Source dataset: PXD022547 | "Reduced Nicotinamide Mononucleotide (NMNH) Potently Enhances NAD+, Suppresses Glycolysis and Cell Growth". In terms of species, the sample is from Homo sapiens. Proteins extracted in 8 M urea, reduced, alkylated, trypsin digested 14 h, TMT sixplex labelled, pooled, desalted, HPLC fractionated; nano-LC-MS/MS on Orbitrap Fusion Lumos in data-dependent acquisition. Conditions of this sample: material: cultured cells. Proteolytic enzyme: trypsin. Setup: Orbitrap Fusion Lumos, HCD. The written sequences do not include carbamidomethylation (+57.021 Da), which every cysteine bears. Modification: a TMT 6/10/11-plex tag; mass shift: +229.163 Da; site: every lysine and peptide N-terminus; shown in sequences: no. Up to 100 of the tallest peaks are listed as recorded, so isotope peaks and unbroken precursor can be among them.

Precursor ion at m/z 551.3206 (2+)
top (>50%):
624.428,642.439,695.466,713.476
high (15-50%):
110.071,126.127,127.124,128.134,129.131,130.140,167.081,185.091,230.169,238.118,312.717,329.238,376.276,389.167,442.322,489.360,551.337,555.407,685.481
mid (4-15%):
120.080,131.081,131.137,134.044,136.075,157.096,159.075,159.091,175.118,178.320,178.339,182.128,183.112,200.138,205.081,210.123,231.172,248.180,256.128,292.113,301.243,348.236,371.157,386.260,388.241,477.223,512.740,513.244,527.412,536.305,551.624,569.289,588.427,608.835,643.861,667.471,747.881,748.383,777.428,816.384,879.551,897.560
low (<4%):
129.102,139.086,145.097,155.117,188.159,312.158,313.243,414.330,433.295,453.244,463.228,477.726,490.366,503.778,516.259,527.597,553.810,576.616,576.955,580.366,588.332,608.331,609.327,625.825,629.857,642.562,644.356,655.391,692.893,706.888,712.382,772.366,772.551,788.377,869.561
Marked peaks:
- 134.044: y1
- 205.081: y2
- 292.113: y3
- 389.167: y4
- 329.238: b1
- 442.322: b2
- 555.407: b3
- 642.439: b4
- 713.476: b5
- 897.560: b7
- 371.157: y4-18
- 624.428: b4-18
- 695.466: b5-18
- 879.551: b7-18
- 301.243: a1
- 414.330: a2
- 527.412: a3
- 685.481: a5
- 869.561: a7
- 131.081: int. SA-28
- 157.096: int. PS-28
- 159.075: int. SA
- 167.081: int. PS-18
- 185.091: int. PS
- 238.118: int. SAP-18
- 256.128: int. SAP
- 230.169: cleaved tag
- 126.127: reporter ion
- 127.124: reporter ion
- 128.134: reporter ion
- 129.131: reporter ion
- 130.140: reporter ion
- 131.137: reporter ion
- 231.172: cleaved tag M+1
Peptide matches: {"VIISAPSAD": "firm"}
Mass error: -1.3 ppm | Matched intensity: 67% | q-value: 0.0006